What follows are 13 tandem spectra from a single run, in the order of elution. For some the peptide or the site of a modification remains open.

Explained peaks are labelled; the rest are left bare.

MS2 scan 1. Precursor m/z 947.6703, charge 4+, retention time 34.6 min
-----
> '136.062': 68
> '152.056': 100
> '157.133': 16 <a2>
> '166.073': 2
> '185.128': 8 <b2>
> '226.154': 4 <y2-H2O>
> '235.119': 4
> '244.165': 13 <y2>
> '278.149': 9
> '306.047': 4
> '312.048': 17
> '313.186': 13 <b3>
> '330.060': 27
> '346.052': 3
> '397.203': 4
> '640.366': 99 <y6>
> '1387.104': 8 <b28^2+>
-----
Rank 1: ALQADSPHSSSGMSEVHSPGEHSGQSQGPPT[Phospho]PPTTPK
Confidence: doubtful
Alternative assignments: ALQADSPHSSSGMSEVHS[Phospho]PGEHSGQSQGPPTPPTTPK - doubtful; ALQADS[Phospho]PHSSSGMSEVHSPGEHSGQSQGPPTPPTTPK - doubtful

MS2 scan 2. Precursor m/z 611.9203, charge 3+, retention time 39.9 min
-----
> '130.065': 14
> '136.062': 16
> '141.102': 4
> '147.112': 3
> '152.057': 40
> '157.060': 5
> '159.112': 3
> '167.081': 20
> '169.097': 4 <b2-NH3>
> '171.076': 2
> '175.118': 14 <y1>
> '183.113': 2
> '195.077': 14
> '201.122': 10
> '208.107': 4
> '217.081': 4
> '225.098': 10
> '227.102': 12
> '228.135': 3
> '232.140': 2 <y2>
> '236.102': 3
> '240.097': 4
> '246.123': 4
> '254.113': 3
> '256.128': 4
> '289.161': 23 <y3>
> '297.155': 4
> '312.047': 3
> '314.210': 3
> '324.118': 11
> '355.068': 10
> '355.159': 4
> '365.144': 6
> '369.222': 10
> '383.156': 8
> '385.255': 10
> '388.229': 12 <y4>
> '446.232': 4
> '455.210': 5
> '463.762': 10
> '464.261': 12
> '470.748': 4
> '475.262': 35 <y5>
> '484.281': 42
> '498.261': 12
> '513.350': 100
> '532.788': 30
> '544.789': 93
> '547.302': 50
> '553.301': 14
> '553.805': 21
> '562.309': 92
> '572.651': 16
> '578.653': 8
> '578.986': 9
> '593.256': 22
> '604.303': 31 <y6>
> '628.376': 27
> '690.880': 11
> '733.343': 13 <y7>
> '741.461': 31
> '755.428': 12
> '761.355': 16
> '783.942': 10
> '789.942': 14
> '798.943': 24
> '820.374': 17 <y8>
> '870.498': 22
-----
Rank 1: KGWSMS[Phospho]EQSEESVGGR
Confidence: tentative
Alternative assignments: KGWS[Phospho]MSEQSEESVGGR - doubtful
Taxon: Homo sapiens

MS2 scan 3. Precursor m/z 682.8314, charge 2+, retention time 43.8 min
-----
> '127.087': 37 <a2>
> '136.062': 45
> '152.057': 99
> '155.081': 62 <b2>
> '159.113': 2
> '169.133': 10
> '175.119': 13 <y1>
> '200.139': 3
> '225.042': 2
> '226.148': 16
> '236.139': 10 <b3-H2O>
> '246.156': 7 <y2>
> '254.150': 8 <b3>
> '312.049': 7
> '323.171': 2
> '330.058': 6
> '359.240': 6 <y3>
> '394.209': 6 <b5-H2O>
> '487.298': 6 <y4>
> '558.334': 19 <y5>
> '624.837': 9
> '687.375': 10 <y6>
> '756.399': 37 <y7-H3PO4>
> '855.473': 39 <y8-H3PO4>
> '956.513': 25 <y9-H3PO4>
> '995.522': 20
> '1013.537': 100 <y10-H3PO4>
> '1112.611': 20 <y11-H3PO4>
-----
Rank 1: GPVGTVS[Phospho]EAQLAR
Confidence: confident
Theoretical neutral mass: 1363.6497 Da | Taxon: Homo sapiens | Order not shown by the fragments: G1-P2, G4-S7

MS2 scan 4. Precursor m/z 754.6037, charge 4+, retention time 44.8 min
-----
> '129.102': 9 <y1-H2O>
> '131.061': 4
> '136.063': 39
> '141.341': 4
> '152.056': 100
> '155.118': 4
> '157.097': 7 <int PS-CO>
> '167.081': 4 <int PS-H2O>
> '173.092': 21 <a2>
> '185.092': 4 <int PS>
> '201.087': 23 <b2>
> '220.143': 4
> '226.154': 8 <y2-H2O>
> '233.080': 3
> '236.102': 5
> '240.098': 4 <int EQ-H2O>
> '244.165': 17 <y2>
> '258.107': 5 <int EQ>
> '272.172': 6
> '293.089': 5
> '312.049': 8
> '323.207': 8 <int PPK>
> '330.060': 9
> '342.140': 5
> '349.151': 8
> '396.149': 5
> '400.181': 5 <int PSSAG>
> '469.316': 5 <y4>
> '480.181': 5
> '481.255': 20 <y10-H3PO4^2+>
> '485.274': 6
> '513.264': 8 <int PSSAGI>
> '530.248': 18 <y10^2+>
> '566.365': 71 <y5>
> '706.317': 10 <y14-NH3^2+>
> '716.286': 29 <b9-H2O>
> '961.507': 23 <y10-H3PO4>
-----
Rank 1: AESSSGGGTVPSSAGILEQGPSPGDGS[Phospho]PPKPK
Confidence: tentative

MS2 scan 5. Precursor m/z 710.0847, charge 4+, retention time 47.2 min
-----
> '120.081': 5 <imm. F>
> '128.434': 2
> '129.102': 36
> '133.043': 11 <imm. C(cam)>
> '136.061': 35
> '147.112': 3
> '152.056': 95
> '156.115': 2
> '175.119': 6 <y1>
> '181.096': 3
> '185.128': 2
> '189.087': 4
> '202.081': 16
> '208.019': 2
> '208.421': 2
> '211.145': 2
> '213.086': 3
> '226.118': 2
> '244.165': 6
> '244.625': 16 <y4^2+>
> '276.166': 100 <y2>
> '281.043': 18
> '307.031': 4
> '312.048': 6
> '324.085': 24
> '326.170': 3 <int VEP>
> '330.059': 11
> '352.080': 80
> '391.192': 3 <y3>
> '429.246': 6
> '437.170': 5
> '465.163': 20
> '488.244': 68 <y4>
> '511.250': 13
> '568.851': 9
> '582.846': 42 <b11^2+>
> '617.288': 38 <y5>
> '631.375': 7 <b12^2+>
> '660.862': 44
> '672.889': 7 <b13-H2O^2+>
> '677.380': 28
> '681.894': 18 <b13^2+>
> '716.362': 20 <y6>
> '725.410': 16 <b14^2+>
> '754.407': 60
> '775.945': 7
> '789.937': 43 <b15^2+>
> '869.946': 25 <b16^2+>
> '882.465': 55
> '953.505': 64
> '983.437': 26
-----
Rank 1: KLGPGRPLPTFPTSEC[Carbamidomethyl]TS[Phospho]DVEPDTR
Confidence: leaning
Alternative assignments: KLGPGRPLPTFPTSEC[Carbamidomethyl]T[Phospho]SDVEPDTR - doubtful
Taxon: Homo sapiens

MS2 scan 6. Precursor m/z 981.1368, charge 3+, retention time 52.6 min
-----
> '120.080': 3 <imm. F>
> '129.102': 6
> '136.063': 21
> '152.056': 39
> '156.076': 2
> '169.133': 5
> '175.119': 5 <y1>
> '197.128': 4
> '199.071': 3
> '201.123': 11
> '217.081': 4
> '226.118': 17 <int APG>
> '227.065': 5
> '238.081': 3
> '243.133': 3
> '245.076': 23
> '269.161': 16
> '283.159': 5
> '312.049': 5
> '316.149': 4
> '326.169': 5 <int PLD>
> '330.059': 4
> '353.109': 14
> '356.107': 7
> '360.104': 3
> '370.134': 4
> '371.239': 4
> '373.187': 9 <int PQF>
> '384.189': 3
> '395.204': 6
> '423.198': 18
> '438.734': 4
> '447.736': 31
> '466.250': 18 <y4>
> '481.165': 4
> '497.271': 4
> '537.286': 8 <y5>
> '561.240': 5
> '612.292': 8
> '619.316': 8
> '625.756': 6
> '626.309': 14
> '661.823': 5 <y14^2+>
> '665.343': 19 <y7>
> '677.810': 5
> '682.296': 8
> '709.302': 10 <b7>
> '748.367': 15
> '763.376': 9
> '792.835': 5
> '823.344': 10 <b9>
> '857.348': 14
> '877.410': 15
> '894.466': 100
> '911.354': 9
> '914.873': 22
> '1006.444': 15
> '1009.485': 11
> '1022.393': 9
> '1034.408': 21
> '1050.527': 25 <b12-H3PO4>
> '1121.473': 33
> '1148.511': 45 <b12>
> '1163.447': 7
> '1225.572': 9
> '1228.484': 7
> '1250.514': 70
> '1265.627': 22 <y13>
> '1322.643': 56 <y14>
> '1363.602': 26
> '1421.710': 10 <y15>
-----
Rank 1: RGSGS[Phospho]ALGGPLDPQFVGPSDTSLGAAPGHR
Confidence: tentative
Alternative assignments: RGS[Phospho]GSALGGPLDPQFVGPSDTSLGAAPGHR - tentative
Taxon: Homo sapiens

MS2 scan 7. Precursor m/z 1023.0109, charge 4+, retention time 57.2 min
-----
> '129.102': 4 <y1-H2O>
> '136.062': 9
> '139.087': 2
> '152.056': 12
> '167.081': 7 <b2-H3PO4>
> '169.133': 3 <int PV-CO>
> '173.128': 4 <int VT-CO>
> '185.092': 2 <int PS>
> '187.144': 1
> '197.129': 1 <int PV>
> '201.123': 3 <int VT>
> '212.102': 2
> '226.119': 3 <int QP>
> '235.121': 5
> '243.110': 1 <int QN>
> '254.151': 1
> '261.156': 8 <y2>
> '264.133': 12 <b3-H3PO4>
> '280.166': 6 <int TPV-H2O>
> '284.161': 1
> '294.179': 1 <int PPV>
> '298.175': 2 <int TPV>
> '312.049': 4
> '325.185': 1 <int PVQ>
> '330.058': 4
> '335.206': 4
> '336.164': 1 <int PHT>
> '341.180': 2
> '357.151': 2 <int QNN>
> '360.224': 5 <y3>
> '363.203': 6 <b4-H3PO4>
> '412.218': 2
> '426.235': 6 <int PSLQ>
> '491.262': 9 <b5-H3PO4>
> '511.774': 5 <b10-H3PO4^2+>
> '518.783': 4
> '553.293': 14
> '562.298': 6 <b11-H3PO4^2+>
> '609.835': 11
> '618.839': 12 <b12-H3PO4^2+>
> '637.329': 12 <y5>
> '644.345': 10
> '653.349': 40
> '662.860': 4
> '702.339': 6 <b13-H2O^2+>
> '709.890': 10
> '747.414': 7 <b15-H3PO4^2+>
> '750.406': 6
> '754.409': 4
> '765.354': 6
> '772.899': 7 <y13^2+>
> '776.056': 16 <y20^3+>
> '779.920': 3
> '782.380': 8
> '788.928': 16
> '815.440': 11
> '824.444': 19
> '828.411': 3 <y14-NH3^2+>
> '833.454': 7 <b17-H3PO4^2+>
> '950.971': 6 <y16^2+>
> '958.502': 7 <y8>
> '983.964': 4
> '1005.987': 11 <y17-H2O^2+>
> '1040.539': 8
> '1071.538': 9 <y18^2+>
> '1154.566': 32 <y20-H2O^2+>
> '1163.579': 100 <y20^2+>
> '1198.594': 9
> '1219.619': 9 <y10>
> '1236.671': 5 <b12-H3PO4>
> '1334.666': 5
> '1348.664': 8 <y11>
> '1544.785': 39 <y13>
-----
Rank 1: S[Phospho]PPVQPHTPVTISLGTAPSLQNNQPVEFNHAINYVNK
Confidence: leaning
Alternative assignments: SPPVQPHT[Phospho]PVTISLGTAPSLQNNQPVEFNHAINYVNK - doubtful
Taxon: Homo sapiens

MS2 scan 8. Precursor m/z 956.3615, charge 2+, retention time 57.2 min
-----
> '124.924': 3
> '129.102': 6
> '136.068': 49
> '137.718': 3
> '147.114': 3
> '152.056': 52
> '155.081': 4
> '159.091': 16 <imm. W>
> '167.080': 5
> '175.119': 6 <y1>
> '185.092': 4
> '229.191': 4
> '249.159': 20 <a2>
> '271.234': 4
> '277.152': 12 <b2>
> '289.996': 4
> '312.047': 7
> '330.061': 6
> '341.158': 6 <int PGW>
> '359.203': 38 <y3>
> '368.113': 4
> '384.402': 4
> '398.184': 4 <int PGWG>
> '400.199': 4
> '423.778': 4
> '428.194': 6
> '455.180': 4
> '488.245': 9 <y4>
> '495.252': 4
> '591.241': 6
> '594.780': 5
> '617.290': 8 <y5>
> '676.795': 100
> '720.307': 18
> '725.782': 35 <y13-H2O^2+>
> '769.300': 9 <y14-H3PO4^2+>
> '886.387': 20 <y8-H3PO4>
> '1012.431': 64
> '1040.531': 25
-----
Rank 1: YLS[Phospho]PGWGSAS[Phospho]EEEPSR
Confidence: tentative
Alternative assignments: YLSPGWGS[Phospho]AS[Phospho]EEEPSR - doubtful
Taxon: Homo sapiens

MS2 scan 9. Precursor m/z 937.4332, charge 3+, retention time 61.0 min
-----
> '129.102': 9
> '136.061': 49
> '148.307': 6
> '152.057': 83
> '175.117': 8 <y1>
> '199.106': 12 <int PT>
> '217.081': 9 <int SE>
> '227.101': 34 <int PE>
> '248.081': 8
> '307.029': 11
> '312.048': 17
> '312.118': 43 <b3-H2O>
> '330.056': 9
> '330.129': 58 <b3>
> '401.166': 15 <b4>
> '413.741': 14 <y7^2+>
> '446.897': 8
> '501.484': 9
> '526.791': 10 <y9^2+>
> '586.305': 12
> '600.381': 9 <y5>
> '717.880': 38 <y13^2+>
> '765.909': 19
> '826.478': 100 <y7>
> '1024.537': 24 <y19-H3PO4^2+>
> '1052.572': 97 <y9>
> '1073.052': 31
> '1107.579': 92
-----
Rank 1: [Acetyl]-ASEAPS[Phospho]PPRS[Phospho]PPPPTSPEPELAQLR
Confidence: leaning
Alternative assignments: [Acetyl]-ASEAPS[Phospho]PPRSPPPPTS[Phospho]PEPELAQLR - doubtful
Taxon: Homo sapiens

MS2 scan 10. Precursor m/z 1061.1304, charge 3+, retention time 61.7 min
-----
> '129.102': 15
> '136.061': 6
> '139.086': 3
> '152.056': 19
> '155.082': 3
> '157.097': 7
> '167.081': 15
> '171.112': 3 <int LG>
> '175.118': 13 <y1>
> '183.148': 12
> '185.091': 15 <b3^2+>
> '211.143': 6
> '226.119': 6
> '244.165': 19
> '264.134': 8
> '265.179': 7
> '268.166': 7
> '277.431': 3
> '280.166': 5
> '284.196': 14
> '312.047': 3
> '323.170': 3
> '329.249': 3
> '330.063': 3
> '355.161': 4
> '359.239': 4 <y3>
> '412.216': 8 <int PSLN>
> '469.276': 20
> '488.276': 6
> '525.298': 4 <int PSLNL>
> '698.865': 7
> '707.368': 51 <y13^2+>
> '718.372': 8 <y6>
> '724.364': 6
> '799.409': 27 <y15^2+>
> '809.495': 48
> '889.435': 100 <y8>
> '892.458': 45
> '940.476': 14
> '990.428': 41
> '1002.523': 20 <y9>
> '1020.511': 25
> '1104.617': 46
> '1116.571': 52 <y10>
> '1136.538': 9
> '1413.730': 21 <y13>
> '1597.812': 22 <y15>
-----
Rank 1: [Gln->pyro-Glu]-QEKPSS[Phospho]PS[Phospho]PMPSSTPSPSLNLGNTEEAIR
Confidence: doubtful
Alternative assignments: [Gln->pyro-Glu]-QEKPSS[Phospho]PSPMPSST[Phospho]PSPSLNLGNTEEAIR - doubtful; [Gln->pyro-Glu]-QEKPSSPS[Phospho]PMPSST[Phospho]PSPSLNLGNTEEAIR - doubtful; [Gln->pyro-Glu]-QEKPS[Phospho]SPS[Phospho]PMPSSTPSPSLNLGNTEEAIR - doubtful

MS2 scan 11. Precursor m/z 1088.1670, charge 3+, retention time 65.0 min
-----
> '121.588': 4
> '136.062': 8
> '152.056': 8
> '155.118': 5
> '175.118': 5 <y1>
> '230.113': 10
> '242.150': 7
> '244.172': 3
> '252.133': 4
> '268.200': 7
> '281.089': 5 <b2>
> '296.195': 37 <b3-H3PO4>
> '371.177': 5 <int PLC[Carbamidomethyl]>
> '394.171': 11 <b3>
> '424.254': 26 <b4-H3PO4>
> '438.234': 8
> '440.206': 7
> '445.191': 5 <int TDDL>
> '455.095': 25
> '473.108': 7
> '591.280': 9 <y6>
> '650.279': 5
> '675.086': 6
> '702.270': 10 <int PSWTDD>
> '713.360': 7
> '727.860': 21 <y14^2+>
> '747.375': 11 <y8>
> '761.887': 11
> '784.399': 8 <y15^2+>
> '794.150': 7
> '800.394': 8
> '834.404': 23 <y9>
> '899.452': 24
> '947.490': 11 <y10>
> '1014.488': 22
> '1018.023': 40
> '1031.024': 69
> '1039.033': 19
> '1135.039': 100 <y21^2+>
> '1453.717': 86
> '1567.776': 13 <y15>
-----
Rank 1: S[Phospho]LLQSEQQPSWTDDLPLC[Carbamidomethyl]HLSGVGSASNR
Confidence: fairly confident
Theoretical neutral mass: 3261.4762 Da | Taxon: Homo sapiens | Order not shown by the fragments: S1-L2, Q4-Q8, P9-D14, P16-H19, G22-V23, G24-N28

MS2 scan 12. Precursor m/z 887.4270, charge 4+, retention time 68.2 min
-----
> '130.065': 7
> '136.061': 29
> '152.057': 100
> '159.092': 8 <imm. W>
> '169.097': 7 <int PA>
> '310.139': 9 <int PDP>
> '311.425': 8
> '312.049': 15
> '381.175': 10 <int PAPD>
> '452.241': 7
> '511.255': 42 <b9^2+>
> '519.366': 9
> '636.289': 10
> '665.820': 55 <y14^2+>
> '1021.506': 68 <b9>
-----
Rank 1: RSS[Phospho]VDLGLLSSWSLPASPAPDPPDPPDSAGPGPAR
Confidence: doubtful
Alternative assignments: RS[Phospho]SVDLGLLSSWSLPASPAPDPPDPPDSAGPGPAR - doubtful; RSSVDLGLLSSWSLPAS[Phospho]PAPDPPDPPDSAGPGPAR - doubtful; RSSVDLGLLS[Phospho]SWSLPASPAPDPPDPPDSAGPGPAR - doubtful

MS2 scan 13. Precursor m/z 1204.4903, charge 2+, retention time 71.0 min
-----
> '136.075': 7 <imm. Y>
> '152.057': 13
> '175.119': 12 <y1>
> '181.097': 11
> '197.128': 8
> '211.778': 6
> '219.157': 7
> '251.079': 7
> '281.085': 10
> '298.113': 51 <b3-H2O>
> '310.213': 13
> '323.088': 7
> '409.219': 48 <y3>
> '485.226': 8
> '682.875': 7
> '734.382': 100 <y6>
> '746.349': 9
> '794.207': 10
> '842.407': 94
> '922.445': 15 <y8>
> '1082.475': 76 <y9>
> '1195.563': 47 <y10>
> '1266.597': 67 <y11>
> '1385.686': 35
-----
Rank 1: NNSYTS[Phospho]YTMAIC[Carbamidomethyl]GMPLDSFR
Confidence: doubtful
Alternative assignments: NNSYTSY[Phospho]TMAIC[Carbamidomethyl]GMPLDSFR - doubtful; NNSYTSYT[Phospho]MAIC[Carbamidomethyl]GMPLDSFR - doubtful; NNSY[Phospho]TSYTMAIC[Carbamidomethyl]GMPLDSFR - doubtful

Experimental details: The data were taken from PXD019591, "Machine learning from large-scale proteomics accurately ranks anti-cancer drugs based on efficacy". The analysed material came from Homo sapiens. Sample conditions: material: cancer cell line. Cleavage enzyme: trypsin. Run on Q Exactive Plus.